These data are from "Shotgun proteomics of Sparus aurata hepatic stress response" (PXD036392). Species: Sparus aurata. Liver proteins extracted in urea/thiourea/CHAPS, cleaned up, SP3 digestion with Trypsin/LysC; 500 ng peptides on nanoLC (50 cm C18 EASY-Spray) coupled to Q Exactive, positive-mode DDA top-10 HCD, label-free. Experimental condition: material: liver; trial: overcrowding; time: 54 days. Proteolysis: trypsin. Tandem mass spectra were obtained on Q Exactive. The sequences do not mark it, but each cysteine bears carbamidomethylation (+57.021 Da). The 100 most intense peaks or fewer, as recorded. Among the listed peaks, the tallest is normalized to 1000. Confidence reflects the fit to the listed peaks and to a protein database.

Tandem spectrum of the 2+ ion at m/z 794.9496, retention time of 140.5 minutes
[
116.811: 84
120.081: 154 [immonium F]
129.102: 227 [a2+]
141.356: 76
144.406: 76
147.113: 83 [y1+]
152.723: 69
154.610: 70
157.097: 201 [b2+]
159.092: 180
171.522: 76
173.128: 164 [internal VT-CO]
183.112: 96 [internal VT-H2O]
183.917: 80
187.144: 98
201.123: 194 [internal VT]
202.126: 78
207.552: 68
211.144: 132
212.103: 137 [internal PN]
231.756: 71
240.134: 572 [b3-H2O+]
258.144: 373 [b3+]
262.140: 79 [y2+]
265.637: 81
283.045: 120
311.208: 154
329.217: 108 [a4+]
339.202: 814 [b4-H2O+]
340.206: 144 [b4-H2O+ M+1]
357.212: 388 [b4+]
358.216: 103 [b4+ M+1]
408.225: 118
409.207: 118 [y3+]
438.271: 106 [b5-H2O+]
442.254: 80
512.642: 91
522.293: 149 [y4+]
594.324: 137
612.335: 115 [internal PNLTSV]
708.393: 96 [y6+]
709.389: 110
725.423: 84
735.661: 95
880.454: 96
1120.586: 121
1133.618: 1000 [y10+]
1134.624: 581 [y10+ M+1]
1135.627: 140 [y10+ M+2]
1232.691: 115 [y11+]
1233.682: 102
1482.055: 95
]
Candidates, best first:
* GVTVVPNLTSVLFDK, 0.99
Molecular formula: C73H121N17O22; Mass error: -1.6 ppm; Explained intensity: 70%; Bonds covered: 9 of 14; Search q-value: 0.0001